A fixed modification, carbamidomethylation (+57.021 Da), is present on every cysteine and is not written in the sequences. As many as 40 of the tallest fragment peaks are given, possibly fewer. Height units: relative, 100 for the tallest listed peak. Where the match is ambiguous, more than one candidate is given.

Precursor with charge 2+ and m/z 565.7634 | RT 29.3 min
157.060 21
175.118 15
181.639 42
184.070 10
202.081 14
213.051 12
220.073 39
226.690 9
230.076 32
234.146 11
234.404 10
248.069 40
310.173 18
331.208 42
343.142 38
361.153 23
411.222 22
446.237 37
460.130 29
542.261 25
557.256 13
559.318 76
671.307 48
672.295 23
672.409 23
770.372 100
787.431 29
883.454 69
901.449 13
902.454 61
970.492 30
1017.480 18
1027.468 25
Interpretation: CSIVEMTYK
P(correct): 99%
PTMs: only the fixed ones
Intensity explained: 46%
Bonds covered: 7 of 8
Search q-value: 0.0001
Protein match: Protein transport protein SEC20 (SEC20, P28791)
Position in protein: 79-87
Order not fixed by the main ion series: Y8-K9
What each peak is: a_2 (220.073), b_2 (248.069), y_2 (310.173), b_3-H2O (343.142), b_3 (361.153), y_3 (411.222), y_4 (542.261), p-NH3^2 (557.256), y_5 (671.307), y_6 (770.372), y_7 (883.454), y_8 (970.492)

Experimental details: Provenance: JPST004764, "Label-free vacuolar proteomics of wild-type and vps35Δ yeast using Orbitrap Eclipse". Species: Saccharomyces cerevisiae. Vacuole isolation from stationary-phase cells; digestion with the Preomics iST kit; label-free DDA on an Orbitrap Eclipse with FAIMS (-45/-65 V); Proteome Discoverer search against UniProt yeast, 1% FDR. Sample details: strain: BY4741; material: isolated vacuoles; genotype: vps35 deletion; time: stationary phase. The protease here was trypsin. Fragmentation was carried out by HCD, with Orbitrap Eclipse as the instrument.